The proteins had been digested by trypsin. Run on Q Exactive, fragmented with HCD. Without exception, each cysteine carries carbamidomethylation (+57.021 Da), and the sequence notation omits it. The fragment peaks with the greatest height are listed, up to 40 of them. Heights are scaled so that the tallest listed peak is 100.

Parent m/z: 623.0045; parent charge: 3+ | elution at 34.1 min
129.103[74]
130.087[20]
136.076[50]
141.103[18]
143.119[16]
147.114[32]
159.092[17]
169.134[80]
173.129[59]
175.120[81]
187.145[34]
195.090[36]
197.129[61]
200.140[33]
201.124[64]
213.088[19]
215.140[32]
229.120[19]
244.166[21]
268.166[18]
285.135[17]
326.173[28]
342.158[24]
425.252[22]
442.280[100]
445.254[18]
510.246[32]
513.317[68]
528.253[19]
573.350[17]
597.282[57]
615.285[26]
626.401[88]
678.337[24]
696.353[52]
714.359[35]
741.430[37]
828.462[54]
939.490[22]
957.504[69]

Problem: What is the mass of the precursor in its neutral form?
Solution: First m/z − 1.00728, then × 3: 1865.992 Da.

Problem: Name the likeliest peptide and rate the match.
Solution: {"GHFSVSVPVESDLAPVAR": "99%"}

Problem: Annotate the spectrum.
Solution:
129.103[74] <?>
130.087[20] <?>
136.076[50] <?>
141.103[18] <?>
143.119[16] <?>
147.114[32] <?>
159.092[17] <?>
169.134[80] <internal-VP-CO>
173.129[59] <?>
175.120[81] <y1>
187.145[34] <?>
195.090[36] <b2>
197.129[61] <internal-VP>
200.140[33] <?>
201.124[64] <internal-VE-CO>
213.088[19] <?>
215.140[32] <?>
229.120[19] <internal-VE>
244.166[21] <?>
268.166[18] <internal-APV>
285.135[17] <internal-HF>
326.173[28] <internal-PVE>
342.158[24] <b3>
425.252[22] <y4-NH3>
442.280[100] <y4>
445.254[18] <?>
510.246[32] <b5-H2O>
513.317[68] <y5>
528.253[19] <?>
573.350[17] <?>
597.282[57] <b6-H2O>
615.285[26] <b6>
626.401[88] <y6>
678.337[24] <?>
696.353[52] <b7-H2O>
714.359[35] <b7>
741.430[37] <y7>
828.462[54] <y8>
939.490[22] <y9-H2O>
957.504[69] <y9>

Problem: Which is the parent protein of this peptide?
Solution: Alpha-macroglobulin (Q60486, Cavia porcellus), residues 519 to 536.

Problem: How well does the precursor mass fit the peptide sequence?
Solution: Theoretical m/z 622.9951; mass error +15.0 ppm.

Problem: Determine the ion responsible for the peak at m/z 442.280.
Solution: The ion y4 accounts for m/z 442.280: the last 4 residues (PVAR), charge 1+.

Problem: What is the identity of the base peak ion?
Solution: mz=442.280; ion=y4; description=the last 4 residues (PVAR), charge 1+